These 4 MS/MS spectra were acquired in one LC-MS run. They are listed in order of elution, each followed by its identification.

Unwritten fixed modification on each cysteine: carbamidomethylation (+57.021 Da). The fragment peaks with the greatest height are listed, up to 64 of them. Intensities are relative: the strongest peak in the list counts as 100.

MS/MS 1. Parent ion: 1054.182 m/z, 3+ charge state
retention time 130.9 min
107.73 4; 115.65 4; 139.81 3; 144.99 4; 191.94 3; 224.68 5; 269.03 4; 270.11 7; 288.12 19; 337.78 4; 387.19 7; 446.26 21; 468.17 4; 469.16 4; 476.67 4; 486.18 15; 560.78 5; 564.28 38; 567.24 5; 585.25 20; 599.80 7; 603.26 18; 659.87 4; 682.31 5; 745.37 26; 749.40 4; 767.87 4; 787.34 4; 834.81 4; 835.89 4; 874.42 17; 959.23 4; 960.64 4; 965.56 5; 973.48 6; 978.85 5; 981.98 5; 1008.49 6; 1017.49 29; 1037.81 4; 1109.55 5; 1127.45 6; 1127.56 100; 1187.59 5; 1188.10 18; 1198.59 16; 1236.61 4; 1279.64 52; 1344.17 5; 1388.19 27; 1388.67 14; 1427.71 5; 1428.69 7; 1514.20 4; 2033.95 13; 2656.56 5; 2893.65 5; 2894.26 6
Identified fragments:
b3-H2O	270.11
b3	288.12
b4	387.19
y4	446.26
y11++	564.28
b6-H2O	585.25
y12++	599.80
b6	603.26
b7-H2O	682.31
y7	745.37
b8	787.34
y8	874.42
y9	973.48
b19++	981.98
b20-H2O++	1008.49
b20++	1017.49
y11-H2O	1109.55
y11	1127.56
y23++	1187.59
y12	1198.59
b12	1236.61
y25++	1279.64
y26++	1344.17
y14	1427.71
y28-NH3++	1428.69
b20	2033.95
Peptide call: GTEVSEPSPPVRDPEGVTQAPGVEPSN[Deamidated]GLEK
P(correct): 90%
Formula: C134H214N36O52
Monoisotopic mass: 3159.5208 Da
Bond coverage: 13 of 30
Stretches of unproven order: G1-E3, P7-S8, P9-R12, D13-V17, T18-Q19, P21-G22, P25-N27, G28-K31

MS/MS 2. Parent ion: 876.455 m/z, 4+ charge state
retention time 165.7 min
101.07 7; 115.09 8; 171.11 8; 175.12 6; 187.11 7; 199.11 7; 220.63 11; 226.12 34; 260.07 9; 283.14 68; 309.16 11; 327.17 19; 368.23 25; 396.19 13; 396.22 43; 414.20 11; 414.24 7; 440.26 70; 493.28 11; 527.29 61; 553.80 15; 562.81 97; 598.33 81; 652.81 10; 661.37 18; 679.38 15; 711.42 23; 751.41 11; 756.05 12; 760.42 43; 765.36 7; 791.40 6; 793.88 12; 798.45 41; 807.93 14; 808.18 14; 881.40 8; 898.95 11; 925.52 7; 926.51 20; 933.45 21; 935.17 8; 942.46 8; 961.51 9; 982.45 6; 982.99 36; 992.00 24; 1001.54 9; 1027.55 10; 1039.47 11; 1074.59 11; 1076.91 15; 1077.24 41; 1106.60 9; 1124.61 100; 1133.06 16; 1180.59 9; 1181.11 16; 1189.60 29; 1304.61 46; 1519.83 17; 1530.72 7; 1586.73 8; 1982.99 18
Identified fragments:
immonium Q	101.07
int. GL	171.11
y1	175.12
b2	187.11
int. PT	199.11
y4++	220.63
b3-H2O	226.12
int. PQG	283.14
int. PTQ-H2O	309.16
int. PTQ	327.17
int. QGPL	396.22
int. PTQS	414.20
y4	440.26
int. PQGPL	493.28
y5	527.29
y11-H2O++	553.80
y11++	562.81
y6	598.33
b13++	652.81
y7	711.42
y15-H2O++	751.41
y15++	760.42
b15++	765.36
b16++	793.88
y8	798.45
b8	881.40
b18++	898.95
y9	926.51
b19-H2O++	933.45
b19++	942.46
b9	982.45
b20-H2O++	982.99
b20++	992.00
y10	1027.55
b10	1039.47
y11-H2O	1106.60
y11	1124.61
b23++	1133.06
b24-H2O++	1180.59
b24++	1189.60
b13	1304.61
y15	1519.83
b20	1982.99
Peptide call: VSGEEELHTGPPAPQGPLSVPQGLPTQSLASPPAR at M+1
P(correct): 90%
Formula: C153H245N43O51
Monoisotopic mass: 3500.7900 Da
Bond coverage: 20 of 34
Stretches of unproven order: V1-S2, G3-H8, P11-A13, P14-Q15, P17-L18, P21-G23, P32-A34

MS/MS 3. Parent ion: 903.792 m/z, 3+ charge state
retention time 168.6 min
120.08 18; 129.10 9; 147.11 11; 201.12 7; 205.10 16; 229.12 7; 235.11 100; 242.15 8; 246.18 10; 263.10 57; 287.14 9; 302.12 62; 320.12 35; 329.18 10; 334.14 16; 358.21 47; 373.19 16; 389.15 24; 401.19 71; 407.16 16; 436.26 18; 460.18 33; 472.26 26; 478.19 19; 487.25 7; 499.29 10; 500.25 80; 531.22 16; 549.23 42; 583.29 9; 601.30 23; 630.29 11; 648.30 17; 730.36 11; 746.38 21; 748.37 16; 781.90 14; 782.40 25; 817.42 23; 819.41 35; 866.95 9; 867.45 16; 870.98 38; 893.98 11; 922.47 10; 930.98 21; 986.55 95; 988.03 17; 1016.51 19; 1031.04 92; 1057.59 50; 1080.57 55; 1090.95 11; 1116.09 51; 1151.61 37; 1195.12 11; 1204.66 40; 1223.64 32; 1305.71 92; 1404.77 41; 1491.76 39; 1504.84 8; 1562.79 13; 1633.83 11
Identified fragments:
immonium F	120.08
y1-H2O	129.10
y1	147.11
int. SL	201.12
int. FG	205.10
a2	235.11
int. LQ	242.15
b2	263.10
int. GSAA	287.14
b3-H2O	302.12
b3	320.12
int. SLQ	329.18
y3	358.21
b4-H2O	389.15
b4	407.16
b5-H2O	460.18
b5	478.19
y4	487.25
b6-H2O	531.22
b6	549.23
b7-H2O	630.29
b7	648.30
y13++	746.38
y14++	781.90
y14++ M+1	782.40
y15++	817.42
y16++	866.95
y16++ M+1	867.45
y17-NH3++	922.47
y17++	930.98
y9	1016.51
y19++	1031.04
y20++	1080.57
y21++	1116.09
y22++	1151.61
y23++	1195.12
y24++	1223.64
y13	1491.76
y14	1562.79
y15	1633.83
Peptide call: DFGSAAVSLQVAAPYSKPSMTLEPNK at M+1
P(correct): 90%
Formula: C120H190N30O39S
Monoisotopic mass: 2707.3527 Da
Bond coverage: 15 of 25
Stretches of unproven order: D1-F2, S8-L9, P14-K17, P18-L22, P24-N25

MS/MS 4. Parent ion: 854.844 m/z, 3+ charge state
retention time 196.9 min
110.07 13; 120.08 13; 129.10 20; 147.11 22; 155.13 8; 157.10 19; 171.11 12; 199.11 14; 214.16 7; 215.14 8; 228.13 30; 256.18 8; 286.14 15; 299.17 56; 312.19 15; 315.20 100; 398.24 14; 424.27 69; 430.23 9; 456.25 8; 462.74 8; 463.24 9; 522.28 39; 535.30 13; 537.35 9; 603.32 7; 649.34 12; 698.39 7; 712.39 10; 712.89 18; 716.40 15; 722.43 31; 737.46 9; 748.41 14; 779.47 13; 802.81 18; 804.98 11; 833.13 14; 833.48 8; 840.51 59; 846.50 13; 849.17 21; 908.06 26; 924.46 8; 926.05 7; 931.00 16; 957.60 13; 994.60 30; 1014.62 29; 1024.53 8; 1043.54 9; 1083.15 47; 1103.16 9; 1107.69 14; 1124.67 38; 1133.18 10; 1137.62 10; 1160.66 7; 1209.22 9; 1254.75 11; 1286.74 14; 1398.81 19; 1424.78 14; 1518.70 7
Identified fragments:
immonium H	110.07
a1	129.10
y1	147.11
b1	157.10
int. AV	171.11
b2	228.13
b3	299.17
y3	315.20
b4	398.24
y4	430.23
b5	535.30
b6	649.34
y7-NH3	712.39
b7	748.41
y23+++	802.81
precursor-NH3+++	849.17
y17++	908.06
y18++	957.60
y19++	1014.62
y20++	1083.15
b21++	1124.67
Peptide call: [Carbamyl]-IAAVHNVPLSVLIRPLPSVLDPAK
P(correct): 90%
Formula: C118H200N32O31
Monoisotopic mass: 2561.5057 Da
Bond coverage: 10 of 23
Stretches of unproven order: P8-L20, P22-A23

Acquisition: Sample: Homo sapiens. Sample conditions: material: cells; strain: 143B.TK- and its rho0 derivative (mixed); method: SILAC labelling, Q Exactive; silac mix: rho0 cells versus parental 143B.TK- cells. Digested with trypsin. Dissociation method: HCD.